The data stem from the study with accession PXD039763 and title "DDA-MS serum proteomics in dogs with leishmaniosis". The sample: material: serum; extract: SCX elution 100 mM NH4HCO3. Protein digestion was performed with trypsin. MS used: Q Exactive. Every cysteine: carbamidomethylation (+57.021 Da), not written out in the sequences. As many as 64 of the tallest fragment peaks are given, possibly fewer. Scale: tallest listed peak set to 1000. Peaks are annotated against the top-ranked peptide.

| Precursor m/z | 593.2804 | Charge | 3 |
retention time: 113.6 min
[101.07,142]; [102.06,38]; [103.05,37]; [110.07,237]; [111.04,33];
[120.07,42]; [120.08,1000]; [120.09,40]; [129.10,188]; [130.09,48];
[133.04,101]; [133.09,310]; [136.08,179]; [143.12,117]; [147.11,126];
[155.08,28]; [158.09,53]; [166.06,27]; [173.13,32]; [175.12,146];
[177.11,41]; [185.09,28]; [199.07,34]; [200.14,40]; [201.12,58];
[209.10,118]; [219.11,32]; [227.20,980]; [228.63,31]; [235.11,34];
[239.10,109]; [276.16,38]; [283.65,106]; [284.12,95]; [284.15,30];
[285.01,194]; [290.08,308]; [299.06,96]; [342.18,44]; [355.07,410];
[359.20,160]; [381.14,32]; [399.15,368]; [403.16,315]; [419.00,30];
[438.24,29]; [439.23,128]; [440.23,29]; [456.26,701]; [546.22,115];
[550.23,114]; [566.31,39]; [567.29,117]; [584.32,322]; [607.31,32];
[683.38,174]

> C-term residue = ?
Arginine (R).

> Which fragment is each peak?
{"Q immonium": 101.07, "E immonium": 102.06, "F immonium": 120.08, "a1": 133.04, "internal PG": 155.08, "y1-NH3": 158.09, "y1": 175.12, "internal PS": 185.09, "y4^2+": 228.63, "y5-H2O^2+": 283.65, "internal PGE": 284.12, "b2": 290.08, "y3-NH3": 342.18, "y3": 359.20, "internal PGED": 399.15, "b3": 403.16, "y4-H2O": 438.24, "y4-NH3": 439.23, "y4": 456.26, "internal PGEDF": 546.22, "b4": 550.23, "y5-H2O": 566.31, "y5-NH3": 567.29, "y5": 584.32, "y6": 683.38}

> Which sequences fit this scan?
CELFPGEDFVQPPSR
Posterior probability: 99%

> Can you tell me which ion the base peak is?
m/z: 120.08 | Ion: F immonium | Description: the immonium ion of phenylalanine

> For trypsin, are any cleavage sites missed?
Zero missed sites.